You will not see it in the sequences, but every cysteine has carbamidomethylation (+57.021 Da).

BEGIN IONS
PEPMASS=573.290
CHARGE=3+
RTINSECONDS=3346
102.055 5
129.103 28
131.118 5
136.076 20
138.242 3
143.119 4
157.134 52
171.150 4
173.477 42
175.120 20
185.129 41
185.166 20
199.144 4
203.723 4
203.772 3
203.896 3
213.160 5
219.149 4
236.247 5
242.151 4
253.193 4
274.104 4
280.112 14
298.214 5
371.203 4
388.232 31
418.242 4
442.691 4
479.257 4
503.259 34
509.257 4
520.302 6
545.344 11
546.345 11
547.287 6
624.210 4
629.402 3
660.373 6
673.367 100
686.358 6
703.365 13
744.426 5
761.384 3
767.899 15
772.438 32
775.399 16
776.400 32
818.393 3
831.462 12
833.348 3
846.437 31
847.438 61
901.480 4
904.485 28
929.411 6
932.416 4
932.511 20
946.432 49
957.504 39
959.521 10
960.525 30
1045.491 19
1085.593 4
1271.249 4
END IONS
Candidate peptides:
- LKEMGNSGEVVADNVR (90%)
Calculated mass: 1716.8465 Da; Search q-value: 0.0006; From protein: TolQ protein (tolQ-2, Q726K8); Protein positions: 90-105; Neutral mass: 1716.848 Da
Fragment assignments:
102.06	imm. E
175.12	y1
274.10	internal-SGE
371.20	y3-NH3
388.23	y3
503.26	y4
673.37	y6
772.44	y7
901.48	y8
929.41	b9-NH3
946.43	b9
1045.49	b10
Apparently also in the isolation window: ALIADDSGLIR, charge 2, m/z 572.32; its peaks: b2 185.13, b3 298.21, y5 545.34, y6 660.37, y7 775.40, y8 846.44, y9 959.52

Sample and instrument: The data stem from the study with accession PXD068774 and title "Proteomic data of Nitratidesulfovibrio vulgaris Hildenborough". Taxon: Nitratidesulfovibrio vulgaris str. Hildenborough. Sample details: strain: Hildenborough DSM 644; material: whole cell pellet; treatment: no sulfamethoxazole; dose: 0 µM; medium: hydrogen, acetate, sulfate; time: day 31, late stationary phase; extract: tryptic digest of crude extract. The digest was prepared with trypsin. Acquired on Orbitrap Fusion with HCD.